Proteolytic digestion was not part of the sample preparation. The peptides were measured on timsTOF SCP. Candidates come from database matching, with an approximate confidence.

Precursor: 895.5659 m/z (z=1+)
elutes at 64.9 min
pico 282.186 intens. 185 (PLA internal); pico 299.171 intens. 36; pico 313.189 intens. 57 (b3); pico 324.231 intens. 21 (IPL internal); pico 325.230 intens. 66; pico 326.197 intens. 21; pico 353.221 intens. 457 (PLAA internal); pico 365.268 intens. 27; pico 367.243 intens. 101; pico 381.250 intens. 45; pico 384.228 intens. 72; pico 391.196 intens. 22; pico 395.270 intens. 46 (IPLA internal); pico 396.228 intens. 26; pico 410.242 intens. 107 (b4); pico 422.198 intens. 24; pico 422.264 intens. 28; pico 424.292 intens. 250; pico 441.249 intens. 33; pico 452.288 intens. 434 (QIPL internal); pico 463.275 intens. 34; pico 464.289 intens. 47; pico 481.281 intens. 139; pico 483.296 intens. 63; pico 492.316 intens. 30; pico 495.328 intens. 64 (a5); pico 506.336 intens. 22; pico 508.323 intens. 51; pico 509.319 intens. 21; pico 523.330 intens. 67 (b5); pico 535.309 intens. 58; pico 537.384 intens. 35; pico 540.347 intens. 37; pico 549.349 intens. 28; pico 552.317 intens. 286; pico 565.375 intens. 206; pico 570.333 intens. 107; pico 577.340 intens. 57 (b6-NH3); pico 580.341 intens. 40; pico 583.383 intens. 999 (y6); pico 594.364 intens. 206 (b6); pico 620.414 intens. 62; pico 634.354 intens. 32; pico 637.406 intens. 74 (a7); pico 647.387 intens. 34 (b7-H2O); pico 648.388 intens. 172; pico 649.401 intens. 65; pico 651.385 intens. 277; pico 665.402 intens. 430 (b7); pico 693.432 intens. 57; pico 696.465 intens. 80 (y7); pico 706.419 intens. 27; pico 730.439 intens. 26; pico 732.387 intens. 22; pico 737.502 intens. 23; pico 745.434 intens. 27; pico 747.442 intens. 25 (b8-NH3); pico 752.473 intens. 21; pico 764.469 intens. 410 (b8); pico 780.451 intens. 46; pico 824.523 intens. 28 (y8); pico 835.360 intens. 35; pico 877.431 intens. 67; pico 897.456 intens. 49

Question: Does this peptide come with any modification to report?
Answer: No modifications to list.

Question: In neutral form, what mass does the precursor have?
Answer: The calculation (m/z − 1.00728) × 1 returns 894.559 Da.

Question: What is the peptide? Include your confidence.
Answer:
1) AQIPLAAVI (high, 99%)

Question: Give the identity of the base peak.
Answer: For m/z 583.383, the assignment is y6: the last 6 residues (PLAAVI), charge 1+.

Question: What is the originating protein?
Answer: Protein transport protein Sec24D (SEC24D, O94855), residues 329 to 337.

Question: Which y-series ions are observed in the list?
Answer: y6, y7 and y8.

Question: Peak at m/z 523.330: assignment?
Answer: For m/z 523.330, the assignment is b5: the first 5 residues (AQIPL), charge 1+.